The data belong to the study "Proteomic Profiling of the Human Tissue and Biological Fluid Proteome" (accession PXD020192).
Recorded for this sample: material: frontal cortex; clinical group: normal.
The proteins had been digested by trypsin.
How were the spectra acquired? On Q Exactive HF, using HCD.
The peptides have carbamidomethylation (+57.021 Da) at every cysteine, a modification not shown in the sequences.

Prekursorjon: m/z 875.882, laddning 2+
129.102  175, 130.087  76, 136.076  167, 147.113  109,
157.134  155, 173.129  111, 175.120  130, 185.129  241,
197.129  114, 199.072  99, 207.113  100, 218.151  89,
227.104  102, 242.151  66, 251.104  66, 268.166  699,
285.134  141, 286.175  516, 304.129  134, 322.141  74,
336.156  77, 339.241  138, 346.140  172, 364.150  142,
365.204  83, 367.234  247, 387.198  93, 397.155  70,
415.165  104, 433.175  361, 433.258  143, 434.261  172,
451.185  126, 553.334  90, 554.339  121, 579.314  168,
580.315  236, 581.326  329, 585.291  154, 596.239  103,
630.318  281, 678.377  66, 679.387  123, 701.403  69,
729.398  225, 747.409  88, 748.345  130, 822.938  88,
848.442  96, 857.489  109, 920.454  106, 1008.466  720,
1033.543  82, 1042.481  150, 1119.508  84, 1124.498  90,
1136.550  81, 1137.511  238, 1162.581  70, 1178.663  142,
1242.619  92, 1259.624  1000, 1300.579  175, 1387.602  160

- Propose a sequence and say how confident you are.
  [Acetyl]-SSFSYEPYYSTSYK
Match confidence: firm, 99%
Alternatives: none

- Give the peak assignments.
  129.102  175 [y(1)-H2O], 130.087  76 [y(1)-NH3], 136.076  167 [Imm-Y], 147.113  109 [y(1)],
157.134  155 [?], 173.129  111 [?], 175.120  130 [?], 185.129  241 [?],
197.129  114 [?], 199.072  99 [b(2)-H2O], 207.113  100 [?], 218.151  89 [?],
227.104  102 [?], 242.151  66 [?], 251.104  66 [?], 268.166  699 [?],
285.134  141 [?], 286.175  516 [?], 304.129  134 [internal-SFS-H2O], 322.141  74 [internal-SFS],
336.156  77 [a(3)], 339.241  138 [?], 346.140  172 [b(3)-H2O], 364.150  142 [b(3)],
365.204  83 [?], 367.234  247 [?], 387.198  93 [?], 397.155  70 [?],
415.165  104 [?], 433.175  361 [b(4)-H2O], 433.258  143 [?], 434.261  172 [?],
451.185  126 [b(4)], 553.334  90 [?], 554.339  121 [?], 579.314  168 [?],
580.315  236 [?], 581.326  329 [?], 585.291  154 [y(5)], 596.239  103 [b(5)-H2O],
630.318  281 [?], 678.377  66 [?], 679.387  123 [?], 701.403  69 [?],
729.398  225 [?], 747.409  88 [?], 748.345  130 [y(6)], 822.938  88 [?],
848.442  96 [?], 857.489  109 [?], 920.454  106 [?], 1008.466  720 [y(8)],
1033.543  82 [?], 1042.481  150 [?], 1119.508  84 [y(9)-H2O], 1124.498  90 [?],
1136.550  81 [?], 1137.511  238 [y(9)], 1162.581  70 [?], 1178.663  142 [?],
1242.619  92 [?], 1259.624  1000 [?], 1300.579  175 [y(10)], 1387.602  160 [y(11)]